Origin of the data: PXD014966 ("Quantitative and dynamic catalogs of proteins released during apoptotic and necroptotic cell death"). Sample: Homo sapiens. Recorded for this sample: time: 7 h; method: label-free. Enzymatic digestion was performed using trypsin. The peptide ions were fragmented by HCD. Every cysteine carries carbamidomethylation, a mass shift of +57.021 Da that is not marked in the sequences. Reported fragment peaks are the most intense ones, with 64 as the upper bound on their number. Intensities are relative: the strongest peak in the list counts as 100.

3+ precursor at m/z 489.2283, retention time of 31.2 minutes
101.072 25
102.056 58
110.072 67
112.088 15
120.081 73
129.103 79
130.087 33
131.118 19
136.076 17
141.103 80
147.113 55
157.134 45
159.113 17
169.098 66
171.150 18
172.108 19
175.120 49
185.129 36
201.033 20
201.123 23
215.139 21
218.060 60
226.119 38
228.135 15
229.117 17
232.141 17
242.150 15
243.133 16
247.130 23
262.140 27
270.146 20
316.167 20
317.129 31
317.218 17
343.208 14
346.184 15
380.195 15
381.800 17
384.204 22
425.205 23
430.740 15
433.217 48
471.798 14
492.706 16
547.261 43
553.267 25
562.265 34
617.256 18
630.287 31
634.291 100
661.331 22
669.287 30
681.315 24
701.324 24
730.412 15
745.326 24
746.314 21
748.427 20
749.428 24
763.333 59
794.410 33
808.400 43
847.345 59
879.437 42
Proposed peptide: GCVVTSVESNSNGR (confidence 0.99)
Mods: only the fixed ones
Formula: C56H96N20O24S
Share of listed intensity explained: 26%
Backbone bonds with an ion: 9 of 13
From protein: Pleckstrin (PLEK, P08567)
Location: 294-307
Order taken from the database: G1-C2, V4-V7
Peaks accounted for: 634.291 y(6)+, 218.060 b(2)+, 763.333 y(7)+, 102.056 imm. E, 175.120 y(1)+, 433.217 y(4)+, 547.261 y(5)+, 317.129 b(3)+, 745.326 y(7)-H2O+, 746.314 y(7)-NH3+, 232.141 y(2)+, 346.184 y(3)+, 112.088 imm. R-NH3